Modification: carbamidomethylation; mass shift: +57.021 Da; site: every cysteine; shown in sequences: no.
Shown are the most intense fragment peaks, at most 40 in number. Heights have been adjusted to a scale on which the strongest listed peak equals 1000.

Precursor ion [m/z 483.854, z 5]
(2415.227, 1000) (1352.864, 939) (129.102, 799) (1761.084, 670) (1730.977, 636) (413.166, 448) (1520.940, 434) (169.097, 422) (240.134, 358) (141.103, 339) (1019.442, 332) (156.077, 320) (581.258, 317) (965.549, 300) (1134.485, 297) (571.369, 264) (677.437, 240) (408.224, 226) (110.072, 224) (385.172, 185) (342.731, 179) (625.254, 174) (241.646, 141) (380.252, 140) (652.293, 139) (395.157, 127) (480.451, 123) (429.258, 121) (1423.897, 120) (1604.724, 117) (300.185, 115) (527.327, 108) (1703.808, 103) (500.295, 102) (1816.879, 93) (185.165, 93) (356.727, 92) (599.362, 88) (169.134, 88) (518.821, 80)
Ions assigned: [(156.08, "y_1 +H"), (1019.44, "y_9"), (1134.49, "y_10 +D"), (625.25, "y_11²⁺ +D"), (1604.72, "y_14 +KNI"), (1703.81, "y_15 +V"), (1816.88, "y_16 +I"), (429.26, "b_4"), (500.30, "b_5 +A"), (599.36, "b_6 +V"), (300.19, "b_6²⁺"), (356.73, "b_7²⁺ +I"), (527.33, "b_10²⁺ +VKN"), (241.65, "b_5-H2O²⁺"), (518.82, "b_10-NH3²⁺"), (571.37, "a_6"), (480.45, "prec-NH3⁵⁺"), (2415.23, "prec"), (110.07, "Imm-H")]
Candidates, best first:
* SGRKAVIVKNIDDGTSDRPYSH (90%)
Modified residues: none
Chemical formula: C102H167N33O35
Matched intensity: 35%
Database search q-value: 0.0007
Source protein: Large ribosomal subunit protein eL27 (Rpl27, P61358)
Residues: 19-40
Observed mass: 2414.234 Da
Order taken from the database: S1-K4, K9-N10, G14-S21

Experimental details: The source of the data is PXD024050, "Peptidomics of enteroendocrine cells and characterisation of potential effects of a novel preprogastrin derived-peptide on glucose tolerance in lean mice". The sample under study is from Mus musculus. There was no protease digestion in this experiment. MS instrument: Q Exactive.